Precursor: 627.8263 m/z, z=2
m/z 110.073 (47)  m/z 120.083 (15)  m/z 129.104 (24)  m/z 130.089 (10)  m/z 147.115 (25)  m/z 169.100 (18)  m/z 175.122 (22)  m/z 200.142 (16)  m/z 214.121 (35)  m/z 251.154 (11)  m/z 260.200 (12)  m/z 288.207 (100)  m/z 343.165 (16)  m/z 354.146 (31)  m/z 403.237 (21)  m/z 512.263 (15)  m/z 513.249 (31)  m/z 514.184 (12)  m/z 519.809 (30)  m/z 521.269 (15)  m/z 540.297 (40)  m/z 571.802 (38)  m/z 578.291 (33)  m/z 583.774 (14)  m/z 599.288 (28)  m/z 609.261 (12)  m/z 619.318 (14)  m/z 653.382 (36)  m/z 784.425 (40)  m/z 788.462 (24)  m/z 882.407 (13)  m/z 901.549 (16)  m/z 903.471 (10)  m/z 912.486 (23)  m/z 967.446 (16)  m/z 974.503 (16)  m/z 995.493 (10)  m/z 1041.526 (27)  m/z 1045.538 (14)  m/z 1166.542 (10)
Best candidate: VNEQMLHDLR [near certain]
PTMs: none
Bonds covered: 9 of 9
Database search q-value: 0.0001
Protein: Probable butyrate kinase (buk, A0A1D2L7A5)
Taxon: Brochothrix thermosphacta
Neutral mass: 1253.638 Da
Residues the ladder does not order: none
Annotated peaks: 175.122 y1 | 288.207 y2 | 403.237 y3 | 540.297 y4 | 653.382 y5 | 784.425 y6 | 912.486 y7 | 1041.526 y8 | 521.269 y8++ | 578.291 y9++ | 214.121 b2 | 343.165 b3 | 967.446 b8 | 512.263 y8-H2O++ | 619.318 precursor-NH3++ | 251.154 LH internal | 110.073 H immonium

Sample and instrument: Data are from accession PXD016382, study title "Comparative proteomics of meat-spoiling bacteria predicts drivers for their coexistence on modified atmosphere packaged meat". Conditions of this sample: material: bacterial cells; medium: meat simulation medium; time: exponential growth phase. The protease used was trypsin. The spectra come from Q Exactive HF-X, and fragmentation was by HCD.